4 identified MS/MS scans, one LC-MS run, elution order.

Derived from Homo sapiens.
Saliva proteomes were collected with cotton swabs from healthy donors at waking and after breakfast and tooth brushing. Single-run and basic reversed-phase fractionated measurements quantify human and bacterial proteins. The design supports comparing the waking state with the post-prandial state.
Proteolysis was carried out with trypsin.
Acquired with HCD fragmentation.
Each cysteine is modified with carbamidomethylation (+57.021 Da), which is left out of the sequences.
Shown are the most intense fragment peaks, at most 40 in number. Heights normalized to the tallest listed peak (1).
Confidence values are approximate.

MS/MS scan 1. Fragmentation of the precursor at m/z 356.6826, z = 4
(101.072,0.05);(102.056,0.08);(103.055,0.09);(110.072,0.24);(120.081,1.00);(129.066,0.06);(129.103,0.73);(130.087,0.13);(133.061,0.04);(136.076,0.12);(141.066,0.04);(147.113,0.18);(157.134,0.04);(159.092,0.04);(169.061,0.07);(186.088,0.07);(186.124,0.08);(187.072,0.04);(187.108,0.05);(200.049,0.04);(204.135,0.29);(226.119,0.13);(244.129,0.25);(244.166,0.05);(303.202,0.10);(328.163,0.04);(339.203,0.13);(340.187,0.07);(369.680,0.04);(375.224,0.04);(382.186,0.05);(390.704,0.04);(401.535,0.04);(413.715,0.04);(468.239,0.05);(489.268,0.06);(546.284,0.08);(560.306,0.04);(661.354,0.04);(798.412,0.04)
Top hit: FGQGVHHTAGQ(deam)VGK
Certainty: firm, 99%
Other candidates: none close
Elemental formula: C62H94N20O19
Source protein: Suprabasin (SBSN, Q6UWP8)
Precursor neutral mass: 1422.701 Da
Order not shown by the fragments: F1-Q3, G4-V5, G10-Q11
Peak assignments:
(101.072,0.05) imm. Q;(102.056,0.08) ?;(103.055,0.09) ?;(110.072,0.24) imm. H;(120.081,1.00) imm. F;(129.066,0.06) AG internal;(129.103,0.73) y1-H2O;(130.087,0.13) y1-NH3;(133.061,0.04) ?;(136.076,0.12) ?;(141.066,0.04) ?;(147.113,0.18) y1;(157.134,0.04) ?;(159.092,0.04) ?;(169.061,0.07) ?;(186.088,0.07) GQ internal;(186.124,0.08) y2-H2O;(187.072,0.04) GQ(deam) internal;(187.108,0.05) y2-NH3;(200.049,0.04) ?;(204.135,0.29) y2;(226.119,0.13) ?;(244.129,0.25) ?;(244.166,0.05) ?;(303.202,0.10) y3;(328.163,0.04) ?;(339.203,0.13) ?;(340.187,0.07) ?;(369.680,0.04) ?;(375.224,0.04) ?;(382.186,0.05) b7²⁺;(390.704,0.04) y8-H2O²⁺;(401.535,0.04) ?;(413.715,0.04) ?;(468.239,0.05) y9²⁺;(489.268,0.06) y5;(546.284,0.08) y11²⁺;(560.306,0.04) y6;(661.354,0.04) y7;(798.412,0.04) y8

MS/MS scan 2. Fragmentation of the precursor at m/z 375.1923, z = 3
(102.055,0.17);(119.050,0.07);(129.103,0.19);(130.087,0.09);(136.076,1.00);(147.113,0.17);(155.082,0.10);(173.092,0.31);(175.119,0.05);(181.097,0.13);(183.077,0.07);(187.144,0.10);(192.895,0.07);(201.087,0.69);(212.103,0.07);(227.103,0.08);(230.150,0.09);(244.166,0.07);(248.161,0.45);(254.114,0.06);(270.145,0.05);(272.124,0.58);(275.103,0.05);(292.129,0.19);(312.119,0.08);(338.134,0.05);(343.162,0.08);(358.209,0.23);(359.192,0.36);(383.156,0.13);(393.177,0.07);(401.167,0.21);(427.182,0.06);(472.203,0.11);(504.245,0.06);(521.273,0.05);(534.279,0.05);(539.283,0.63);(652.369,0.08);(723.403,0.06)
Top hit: AEAEALYQTK
Certainty: firm, 99%
Other candidates: none close
Elemental formula: C49H78N12O18
Precursor neutral mass: 1122.555 Da
Order not shown by the fragments: A1-E2, Y7-Q8
Peak assignments:
(102.055,0.17) imm. E;(119.050,0.07) ?;(129.103,0.19) y1-H2O;(130.087,0.09) y1-NH3;(136.076,1.00) imm. Y;(147.113,0.17) y1;(155.082,0.10) ?;(173.092,0.31) a2;(175.119,0.05) ?;(181.097,0.13) ?;(183.077,0.07) b2-H2O;(187.144,0.10) ?;(192.895,0.07) ?;(201.087,0.69) b2;(212.103,0.07) ?;(227.103,0.08) ?;(230.150,0.09) y2-H2O;(244.166,0.07) ?;(248.161,0.45) y2;(254.114,0.06) b3-H2O;(270.145,0.05) y4²⁺;(272.124,0.58) b3;(275.103,0.05) ?;(292.129,0.19) YQ internal;(312.119,0.08) ?;(338.134,0.05) ?;(343.162,0.08) ?;(358.209,0.23) y3-H2O;(359.192,0.36) y3-NH3;(383.156,0.13) b4-H2O;(393.177,0.07) YQT internal;(401.167,0.21) b4;(427.182,0.06) ?;(472.203,0.11) b5;(504.245,0.06) ?;(521.273,0.05) y4-H2O;(534.279,0.05) ?;(539.283,0.63) y4;(652.369,0.08) y5;(723.403,0.06) y6

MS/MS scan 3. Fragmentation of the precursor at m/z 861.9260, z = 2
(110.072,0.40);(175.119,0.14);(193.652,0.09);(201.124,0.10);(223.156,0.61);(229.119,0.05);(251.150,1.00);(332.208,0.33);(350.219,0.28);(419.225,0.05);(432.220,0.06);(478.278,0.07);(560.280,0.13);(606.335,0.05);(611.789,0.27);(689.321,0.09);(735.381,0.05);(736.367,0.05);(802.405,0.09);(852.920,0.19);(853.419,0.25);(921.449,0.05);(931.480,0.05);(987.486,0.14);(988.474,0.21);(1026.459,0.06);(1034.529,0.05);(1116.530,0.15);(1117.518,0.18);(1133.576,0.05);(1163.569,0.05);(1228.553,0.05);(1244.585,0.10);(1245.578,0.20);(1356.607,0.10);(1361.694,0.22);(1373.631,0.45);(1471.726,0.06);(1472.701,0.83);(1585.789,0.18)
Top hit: HLVQQEGQ(deam)LEQQER
Certainty: good, 95%
Other candidates: none close
Elemental formula: C71H115N23O27
Source protein: Involucrin (IVL, P07476)
Precursor neutral mass: 1721.837 Da
Order not shown by the fragments: G7-Q8, Q12-E13
Peak assignments:
(110.072,0.40) imm. H;(175.119,0.14) y1;(193.652,0.09) ?;(201.124,0.10) ?;(223.156,0.61) a2;(229.119,0.05) ?;(251.150,1.00) b2;(332.208,0.33) b3-H2O;(350.219,0.28) b3;(419.225,0.05) ?;(432.220,0.06) y3;(478.278,0.07) b4;(560.280,0.13) y4;(606.335,0.05) b5;(611.789,0.27) ?;(689.321,0.09) y5;(735.381,0.05) b6;(736.367,0.05) ?;(802.405,0.09) y6;(852.920,0.19) parent-H2O²⁺;(853.419,0.25) parent-NH3²⁺;(921.449,0.05) b8;(931.480,0.05) ?;(987.486,0.14) ?;(988.474,0.21) y8;(1026.459,0.06) ?;(1034.529,0.05) b9;(1116.530,0.15) ?;(1117.518,0.18) y9;(1133.576,0.05) ?;(1163.569,0.05) b10;(1228.553,0.05) y10-NH3;(1244.585,0.10) ?;(1245.578,0.20) y10;(1356.607,0.10) y11-NH3;(1361.694,0.22) ?;(1373.631,0.45) y11;(1471.726,0.06) ?;(1472.701,0.83) y12;(1585.789,0.18) y13

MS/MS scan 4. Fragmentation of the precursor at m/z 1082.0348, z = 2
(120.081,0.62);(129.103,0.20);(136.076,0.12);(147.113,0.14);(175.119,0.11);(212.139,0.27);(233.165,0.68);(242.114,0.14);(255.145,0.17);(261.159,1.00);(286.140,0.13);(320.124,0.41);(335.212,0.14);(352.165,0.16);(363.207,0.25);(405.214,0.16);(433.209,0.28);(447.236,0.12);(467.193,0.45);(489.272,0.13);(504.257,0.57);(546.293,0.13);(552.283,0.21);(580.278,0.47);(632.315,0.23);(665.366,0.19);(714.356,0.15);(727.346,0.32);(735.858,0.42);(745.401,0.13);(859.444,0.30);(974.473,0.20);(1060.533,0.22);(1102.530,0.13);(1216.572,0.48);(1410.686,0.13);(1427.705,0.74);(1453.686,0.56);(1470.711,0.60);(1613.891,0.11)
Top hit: FLIDGFPR(cit)NQDNLQGWNK
Certainty: firm, 99%
Other candidates: none close
Elemental formula: C98H143N27O29
Source protein: UMP-CMP kinase (CMPK1, P30085)
Precursor neutral mass: 2162.055 Da
Order not shown by the fragments: F1-L2, I3-D4, P7-R8, W16-N17
Peak assignments:
(120.081,0.62) imm. F;(129.103,0.20) y1-H2O;(136.076,0.12) ?;(147.113,0.14) y1;(175.119,0.11) ?;(212.139,0.27) ?;(233.165,0.68) a2;(242.114,0.14) ?;(255.145,0.17) PR(cit) internal;(261.159,1.00) b2;(286.140,0.13) IDG internal;(320.124,0.41) DGF internal;(335.212,0.14) ?;(352.165,0.16) ?;(363.207,0.25) ?;(405.214,0.16) ?;(433.209,0.28) IDGF internal;(447.236,0.12) y3;(467.193,0.45) ?;(489.272,0.13) b4;(504.257,0.57) y4;(546.293,0.13) b5;(552.283,0.21) ?;(580.278,0.47) ?;(632.315,0.23) y5;(665.366,0.19) ?;(714.356,0.15) ?;(727.346,0.32) y12-NH3²⁺;(735.858,0.42) y12²⁺;(745.401,0.13) y6;(859.444,0.30) y7;(974.473,0.20) y8;(1060.533,0.22) ?;(1102.530,0.13) y9;(1216.572,0.48) y10;(1410.686,0.13) ?;(1427.705,0.74) ?;(1453.686,0.56) y12-NH3;(1470.711,0.60) y12;(1613.891,0.11) ?